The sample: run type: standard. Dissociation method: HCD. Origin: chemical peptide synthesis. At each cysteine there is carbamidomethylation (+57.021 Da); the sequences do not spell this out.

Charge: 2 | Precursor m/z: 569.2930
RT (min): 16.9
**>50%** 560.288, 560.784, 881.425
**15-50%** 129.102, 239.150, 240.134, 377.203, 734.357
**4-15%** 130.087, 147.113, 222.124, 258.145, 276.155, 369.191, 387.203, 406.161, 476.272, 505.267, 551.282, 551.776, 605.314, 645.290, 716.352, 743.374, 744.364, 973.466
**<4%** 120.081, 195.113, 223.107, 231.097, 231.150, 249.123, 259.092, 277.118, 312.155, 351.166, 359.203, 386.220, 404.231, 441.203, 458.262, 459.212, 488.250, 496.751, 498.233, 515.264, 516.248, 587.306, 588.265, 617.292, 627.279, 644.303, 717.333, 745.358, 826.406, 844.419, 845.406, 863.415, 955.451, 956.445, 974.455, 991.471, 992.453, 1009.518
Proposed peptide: QKFEEVTEK
Probability correct: 0.99
Modifications: none | Precursor error: +0.1 ppm | Intensity explained: 89% | Cleavages seen: 8 of 8 | Residues whose order the peaks leave open: none
Ion assignments: 560.78 prec-NH3^2+ | 560.29 prec-H2O^2+ | 881.43 y7 | 129.10 y1-H2O | 240.13 b2-NH3 | 239.15 b2-H2O | 734.36 y6 | 377.20 y3 | 147.11 y1 | 605.31 y5 | 476.27 y4 | 387.20 b3-NH3 | 258.15 y2-H2O | 276.16 y2 | 505.27 y8^2+ | 130.09 y1-NH3 | 973.47 b8-H2O | 716.35 y6-H2O | 406.16 internal-FEE | 743.37 b6-H2O | 645.29 b5-NH3 | 516.25 b4-NH3 | 845.41 b7-NH3 | 277.12 internal-FE | 974.46 b8-NH3 | 644.30 b5-H2O | 863.42 y7-H2O | 120.08 imm(F) | 844.42 b7-H2O | 587.31 y5-H2O | 404.23 b3 | 515.26 b4-H2O | 1009.52 y8 | 991.47 b8 | 717.33 y6-NH3 | 496.75 y8-NH3^2+ | 231.10 internal-TE | 386.22 b3-H2O | 458.26 y4-H2O | 259.09 internal-EE | 249.12 internal-FE-CO